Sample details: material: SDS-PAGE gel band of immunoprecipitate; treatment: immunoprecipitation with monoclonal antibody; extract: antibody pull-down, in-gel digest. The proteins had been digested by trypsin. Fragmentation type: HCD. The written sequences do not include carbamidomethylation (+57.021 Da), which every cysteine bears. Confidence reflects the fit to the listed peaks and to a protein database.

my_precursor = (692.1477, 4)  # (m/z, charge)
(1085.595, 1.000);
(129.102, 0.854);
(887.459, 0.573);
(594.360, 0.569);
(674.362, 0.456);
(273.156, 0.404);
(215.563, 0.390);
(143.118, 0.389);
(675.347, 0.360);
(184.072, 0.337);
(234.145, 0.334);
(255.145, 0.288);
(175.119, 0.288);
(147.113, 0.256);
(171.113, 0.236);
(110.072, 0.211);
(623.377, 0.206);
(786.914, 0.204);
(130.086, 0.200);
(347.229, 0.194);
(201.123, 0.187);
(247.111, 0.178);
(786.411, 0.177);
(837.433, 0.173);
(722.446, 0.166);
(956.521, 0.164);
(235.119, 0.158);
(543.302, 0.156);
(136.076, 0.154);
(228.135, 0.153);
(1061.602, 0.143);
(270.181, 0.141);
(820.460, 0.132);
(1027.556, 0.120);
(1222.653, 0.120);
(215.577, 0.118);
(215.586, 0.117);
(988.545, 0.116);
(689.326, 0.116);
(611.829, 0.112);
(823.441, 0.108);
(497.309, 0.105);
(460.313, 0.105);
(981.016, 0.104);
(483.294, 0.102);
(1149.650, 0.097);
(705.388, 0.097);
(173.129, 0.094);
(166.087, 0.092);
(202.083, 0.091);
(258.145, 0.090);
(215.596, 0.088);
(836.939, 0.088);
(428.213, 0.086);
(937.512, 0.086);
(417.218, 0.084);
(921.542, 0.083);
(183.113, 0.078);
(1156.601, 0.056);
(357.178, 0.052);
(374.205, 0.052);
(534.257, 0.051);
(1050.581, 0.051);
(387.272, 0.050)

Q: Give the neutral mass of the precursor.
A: The value is 2764.562 Da, the product of (m/z − 1.00728) and 4.

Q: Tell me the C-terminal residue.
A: Residue: lysine (K).

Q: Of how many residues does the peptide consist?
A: Length: 25 residues.

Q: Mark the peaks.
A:
y1 +K 147.11
y2 +S 234.15
y3 +L 347.23
y4 +I 460.31
y5 +Y 623.38
y6 +V 722.45
y8 +AQ 921.54
y9 +E 1050.58
y10 +V 1149.65
y14(2+) 820.46
y19(2+) 1061.60
b2 +GL 171.11
b3 +V 270.18
b4 +M[+15.9949] 417.22
y1-H2O 129.10
y1-NH3 130.09
a2 143.12
internal-GSI 258.15
internal-VEAQ 428.21
internal-PGSIK 483.29
immonium H 110.07
immonium Y 136.08

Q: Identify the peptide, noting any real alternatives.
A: GLVM[+15.9949]VKPGSIKPHQKVEAQVYILSK (secure, 99%)
Probably mixed in: GSGVTTYSVHPGTVQSELVR/3 at m/z 692.02, with y1 175.12, b3 202.08, y3 387.27, y9 988.55, y10 1085.60, y11 1222.65